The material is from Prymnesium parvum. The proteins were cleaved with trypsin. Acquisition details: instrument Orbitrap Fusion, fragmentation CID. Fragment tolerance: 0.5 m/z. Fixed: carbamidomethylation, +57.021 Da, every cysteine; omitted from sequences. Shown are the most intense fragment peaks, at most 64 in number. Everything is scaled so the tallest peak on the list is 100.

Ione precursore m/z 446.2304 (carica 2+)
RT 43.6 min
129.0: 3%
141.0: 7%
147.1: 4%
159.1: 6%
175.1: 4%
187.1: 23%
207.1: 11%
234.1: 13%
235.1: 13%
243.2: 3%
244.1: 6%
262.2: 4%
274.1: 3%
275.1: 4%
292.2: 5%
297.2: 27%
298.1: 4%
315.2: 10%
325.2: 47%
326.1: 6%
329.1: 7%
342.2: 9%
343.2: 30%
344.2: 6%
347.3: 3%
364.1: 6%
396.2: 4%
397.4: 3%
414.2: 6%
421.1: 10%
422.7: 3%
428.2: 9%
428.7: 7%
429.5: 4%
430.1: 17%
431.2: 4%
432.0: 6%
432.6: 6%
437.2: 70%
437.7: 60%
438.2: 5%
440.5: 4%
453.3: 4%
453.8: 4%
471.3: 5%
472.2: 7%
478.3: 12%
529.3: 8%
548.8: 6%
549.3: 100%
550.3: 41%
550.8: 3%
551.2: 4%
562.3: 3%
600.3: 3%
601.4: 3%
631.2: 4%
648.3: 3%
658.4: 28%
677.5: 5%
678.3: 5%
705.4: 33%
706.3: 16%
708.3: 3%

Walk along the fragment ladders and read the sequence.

Precursor m/z 446.2304, charge 2+, neutral mass 890.446 Da.

y ladder from the C-terminus, baseline water + proton = 19.018:
y1 147.1: +128.1 = K/Q
y2 234.1: +87.0 = S
y3 347.3: +113.2 = L/I
y4 478.3: +131.0 = M
y5 549.3: +71.0 = A
y6 648.3: +99.0 = V
y7 705.4: +57.1 = G
From the final y ion to the full peptide (MH+): 186.1 = a gap consistent with W, or A + D, or E + G, or S + V

b ladder as read from the N-terminus, with a proton (1.007) as the base:
b(n) 187.1: +186.1 = a gap consistent with W, or A + D, or E + G, or S + V
b(n) 244.1: +57.0 = G
b(n) 343.2: +99.1 = V
b(n) 414.2: +71.0 = A
b(n) 658.4: +244.2 = a gap consistent with D + E, or F + P, or L/I + M, or M(+15.99) + P
Final b -> MH+ less water: 215.0 = a gap consistent with K/Q + S, or N + T

Sequence with mass gaps: [gap 186.1]GVAMLS(K/Q). Each L may be isoleucine.

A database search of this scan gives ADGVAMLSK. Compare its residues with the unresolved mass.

186.1: AD, 186.064 by calculation
The peptide's calculated mass is 890.453 Da.

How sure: 0.99
Ions assigned:
147.1	y1
159.1	a2
187.1	b2
234.1	y2
244.1	b3
315.2	a4
325.2	b4-H2O or y6^2
343.2	b4
347.3	y3
396.2	b5-H2O
414.2	b5
437.2	p-H2O^2
478.3	y4
549.3	y5
550.3	y5 iso1
648.3	y6
658.4	b7
705.4	y7
706.3	y7 iso1